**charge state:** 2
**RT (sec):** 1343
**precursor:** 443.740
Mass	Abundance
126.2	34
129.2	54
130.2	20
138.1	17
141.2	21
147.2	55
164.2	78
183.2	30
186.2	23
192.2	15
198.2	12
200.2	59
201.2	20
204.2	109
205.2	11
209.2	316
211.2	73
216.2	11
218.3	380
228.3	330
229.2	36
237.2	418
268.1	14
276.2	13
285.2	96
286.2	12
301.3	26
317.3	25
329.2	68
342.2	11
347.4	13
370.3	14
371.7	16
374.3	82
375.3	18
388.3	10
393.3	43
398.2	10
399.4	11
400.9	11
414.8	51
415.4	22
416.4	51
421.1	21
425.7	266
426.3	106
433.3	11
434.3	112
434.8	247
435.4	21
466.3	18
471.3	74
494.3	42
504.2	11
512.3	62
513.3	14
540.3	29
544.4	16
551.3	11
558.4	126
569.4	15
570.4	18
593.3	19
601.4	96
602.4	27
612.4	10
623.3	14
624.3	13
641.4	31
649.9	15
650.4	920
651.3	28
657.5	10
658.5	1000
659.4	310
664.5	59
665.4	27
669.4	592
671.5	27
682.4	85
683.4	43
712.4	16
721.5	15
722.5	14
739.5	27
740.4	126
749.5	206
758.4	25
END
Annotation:
147.2: y1
218.3: y2
494.3: y4
650.4: y6
749.5: y7
237.2: b2
393.3: b4
540.3: b5
669.4: b6
740.4: b7
129.2: y1-18
200.2: y2-18
329.2: y3-18
209.2: a2
512.3: a5
641.4: a6
434.8: parent-18^2
Candidate peptides:
#1 HVGVFEAK | 0.99
Modified residues: none
Formula: C41H63N11O11
Matched intensity: 47%
Organism: Prymnesium parvum
Measured neutral mass: 885.465 Da
Stretches of unproven order: G3-V4

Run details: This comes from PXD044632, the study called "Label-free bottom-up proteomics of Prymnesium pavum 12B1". The sample was prepared from Prymnesium parvum. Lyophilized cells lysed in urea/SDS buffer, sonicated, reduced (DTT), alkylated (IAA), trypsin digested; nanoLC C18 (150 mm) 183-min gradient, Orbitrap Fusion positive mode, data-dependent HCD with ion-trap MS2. Sample details: strain: 12B1; material: lyophilized cell pellet; extract: tryptic peptides (urea/SDS lysate). The proteins had been digested by trypsin. Fragmentation was carried out by CID, with Orbitrap Fusion as the instrument. Fragment tolerance: 0.5 m/z.